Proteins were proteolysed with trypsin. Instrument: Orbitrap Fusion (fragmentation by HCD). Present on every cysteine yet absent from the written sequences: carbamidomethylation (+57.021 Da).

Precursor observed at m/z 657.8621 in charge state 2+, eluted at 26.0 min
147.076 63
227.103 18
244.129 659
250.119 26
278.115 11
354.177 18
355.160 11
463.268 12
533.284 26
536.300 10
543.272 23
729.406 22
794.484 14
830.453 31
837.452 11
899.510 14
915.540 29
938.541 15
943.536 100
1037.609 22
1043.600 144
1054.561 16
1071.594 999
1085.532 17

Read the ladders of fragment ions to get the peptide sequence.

Taking the precursor at m/z 657.8621 with its charge of 2+, we get a neutral mass of 1313.710 Da.

For the y series, read from the C-terminus and start from water plus a proton (19.018):
y1 147.076: +128.058 = Q
y2 244.129: +97.053 = P
y 938.541: +694.412 = unidentified residues
y 1037.609: +99.068 = V
Subtracting the last y ion from MH+: 277.11 = a gap (could be N + Y, in either order)

b series, reading in from the N-terminus, initial value a proton (1.007):
b2 278.115: +277.108 = a gap (could be N + Y, in either order)
b4 533.284: +255.169 = a gap (could be R + V, in either order)
b6 729.406: +196.122 = a gap (could be P + V, in either order)
b7 830.453: +101.047 = T
b8 943.536: +113.083 = L/I
b9 1071.594: +128.058 = Q
From: last b ion; to: whole peptide (MH+ - H2O); difference: 225.11 = a gap (could be P + Q, in either order)

Joining the ladders at b 533.284 and y 938.541: 156.10 = R

These steps get as far as [277.108 Da]VR[196.122 Da]TLQPQ, leaving the gaps open. Each L may be isoleucine.

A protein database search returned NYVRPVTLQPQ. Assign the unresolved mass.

277.108: NY, 277.106 by calculation
196.122: PV, 196.121 by calculation
Peptide mass: 1313.709 Da (calculated).

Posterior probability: 0.99
Marked peaks:
1071.59 → b9
244.13 → y2
1043.60 → a9
943.54 → b8
147.08 → y1
830.45 → b7
915.54 → a8
533.28 → b4
250.12 → a2
1037.61 → y9
729.41 → b6
227.10 → y2-NH3
354.18 → y3-H2O
1054.56 → b9-NH3
938.54 → y8
463.27 → b8-H2O^2+
355.16 → y3-NH3
278.12 → b2
536.30 → b9^2+